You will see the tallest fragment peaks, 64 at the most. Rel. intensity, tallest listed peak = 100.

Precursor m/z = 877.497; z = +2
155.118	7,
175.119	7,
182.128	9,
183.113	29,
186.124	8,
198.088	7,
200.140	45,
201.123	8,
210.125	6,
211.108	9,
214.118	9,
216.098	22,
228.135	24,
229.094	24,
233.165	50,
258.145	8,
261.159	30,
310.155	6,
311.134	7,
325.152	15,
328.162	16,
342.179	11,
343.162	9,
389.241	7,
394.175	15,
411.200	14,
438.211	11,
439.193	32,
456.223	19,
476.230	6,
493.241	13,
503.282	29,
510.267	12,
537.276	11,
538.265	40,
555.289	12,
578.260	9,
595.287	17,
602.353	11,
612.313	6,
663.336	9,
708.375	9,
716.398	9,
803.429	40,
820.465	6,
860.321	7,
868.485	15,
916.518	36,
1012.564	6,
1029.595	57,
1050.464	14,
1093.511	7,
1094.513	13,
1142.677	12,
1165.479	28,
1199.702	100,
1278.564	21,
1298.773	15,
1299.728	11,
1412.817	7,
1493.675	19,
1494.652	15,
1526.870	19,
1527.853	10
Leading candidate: QVNNVGILISNVNLEK
Assignment confidence: secure, 99%
Chemical formula: C76H132N22O25; Calculated mass: 1752.9734 Da; Explained intensity: 66%; Backbone bonds with an ion: 12 of 15; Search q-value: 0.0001; Order not fixed by the main ion series: Q1-V2, L14-K16
Matched peaks:
- 389.24: y3
- 503.28: y4
- 602.35: y5
- 716.40: y6
- 803.43: y7
- 916.52: y8
- 1029.60: y9
- 1142.68: y10
- 1199.70: y11
- 1298.77: y12
- 1412.82: y13
- 1526.87: y14
- 228.14: b2
- 342.18: b3
- 456.22: b4
- 555.29: b5
- 612.31: b6
- 258.15: y2-H2O
- 1012.56: y9-NH3
- 210.13: b2-H2O
- 211.11: b2-NH3
- 325.15: b3-NH3
- 438.21: b4-H2O
- 439.19: b4-NH3
- 537.28: b5-H2O
- 538.27: b5-NH3
- 595.29: b6-NH3
- 708.38: b7-NH3
- 820.47: b8-H2O
- 200.14: a2
- 868.49: prec-H2O^2+
- 183.11: int IS-H2O
- 186.12: int VN-CO
- 201.12: int IS
- 214.12: int VN
- 229.09: int NN
- 328.16: int VNN

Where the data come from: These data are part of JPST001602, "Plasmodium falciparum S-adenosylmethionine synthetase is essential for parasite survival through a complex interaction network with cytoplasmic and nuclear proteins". The sample: organism: Plasmodium falciparum; strain: NF54; extract: streptavidin pull-down of biotinylated proteins; method: nanoLC-MS/MS Orbitrap Exploris 480 DDA positive mode. Proteins were cut into peptides with trypsin. Dissociation method: HCD.